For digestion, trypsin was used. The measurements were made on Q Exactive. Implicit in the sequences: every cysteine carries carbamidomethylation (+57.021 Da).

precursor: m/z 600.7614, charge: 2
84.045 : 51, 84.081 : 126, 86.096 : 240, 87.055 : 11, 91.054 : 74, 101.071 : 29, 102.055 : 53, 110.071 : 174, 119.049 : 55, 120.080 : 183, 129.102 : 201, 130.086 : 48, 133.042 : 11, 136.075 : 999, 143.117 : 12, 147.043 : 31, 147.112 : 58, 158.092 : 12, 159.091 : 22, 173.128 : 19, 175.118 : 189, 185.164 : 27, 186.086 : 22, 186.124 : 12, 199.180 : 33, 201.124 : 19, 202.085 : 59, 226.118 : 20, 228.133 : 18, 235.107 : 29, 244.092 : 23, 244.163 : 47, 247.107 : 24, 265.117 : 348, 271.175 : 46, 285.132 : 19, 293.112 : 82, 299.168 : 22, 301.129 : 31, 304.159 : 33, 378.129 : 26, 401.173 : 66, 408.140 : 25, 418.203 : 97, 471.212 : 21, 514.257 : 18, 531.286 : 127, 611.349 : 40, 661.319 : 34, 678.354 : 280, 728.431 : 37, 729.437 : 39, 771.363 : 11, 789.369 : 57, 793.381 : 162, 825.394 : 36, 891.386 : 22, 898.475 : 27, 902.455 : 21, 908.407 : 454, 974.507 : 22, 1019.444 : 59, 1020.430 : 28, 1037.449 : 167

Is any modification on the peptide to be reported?
No, none.

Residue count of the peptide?
9 residues.

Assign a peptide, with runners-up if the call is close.
YEDDFINER
Estimated probability: 99%

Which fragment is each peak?
84.045 -> imm. E-H2O, 86.096 -> imm. L/I, 87.055 -> imm. N, 102.055 -> imm. E, 120.080 -> imm. F, 136.075 -> imm. Y, 158.092 -> y1-NH3, 175.118 -> y1, 228.133 -> internal IN, 244.092 -> internal NE, 265.117 -> a2, 293.112 -> b2, 304.159 -> y2, 378.129 -> internal DDF, 401.173 -> y3-NH3, 408.140 -> b3, 418.203 -> y3, 514.257 -> y4-NH3, 531.286 -> y4, 678.354 -> y5, 793.381 -> y6, 891.386 -> y7-NH3, 908.407 -> y7, 1019.444 -> y8-H2O, 1020.430 -> y8-NH3, 1037.449 -> y8

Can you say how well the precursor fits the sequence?
The calculated m/z is 600.7620, so the error is -1.0 ppm.